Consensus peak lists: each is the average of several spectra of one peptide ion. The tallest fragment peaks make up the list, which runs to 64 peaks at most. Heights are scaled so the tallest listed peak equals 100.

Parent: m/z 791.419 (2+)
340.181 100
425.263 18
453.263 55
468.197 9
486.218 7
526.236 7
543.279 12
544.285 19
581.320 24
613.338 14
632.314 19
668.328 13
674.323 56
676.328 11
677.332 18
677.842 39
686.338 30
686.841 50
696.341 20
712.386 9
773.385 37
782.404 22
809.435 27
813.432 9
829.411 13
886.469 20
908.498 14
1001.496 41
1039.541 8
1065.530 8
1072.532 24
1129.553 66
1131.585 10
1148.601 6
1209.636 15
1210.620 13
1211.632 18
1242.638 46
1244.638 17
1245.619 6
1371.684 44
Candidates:
#1 PIELGADIVMHSATK (99%)
Theoretical neutral mass: 1580.8232 Da; Cleavages seen: 10 of 14
Peaks accounted for: [(340.181, "b3"), (453.263, "b4"), (543.279, "y5"), (581.320, "b6"), (632.314, "b12++"), (674.323, "y6"), (677.332, "y13-H2O++"), (677.842, "y13-NH3++"), (686.338, "y13++"), (686.841, "y13++ isotope"), (696.341, "b7"), (773.385, "y7"), (782.404, "precursor-H2O++"), (809.435, "b8"), (886.469, "y8"), (908.498, "b9"), (1001.496, "y9"), (1039.541, "b10"), (1072.532, "y10"), (1129.553, "y11"), (1242.638, "y12"), (1245.619, "b12-H2O"), (1371.684, "y13")]

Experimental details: The sample comes from Zea mays. Dissociation method: CID.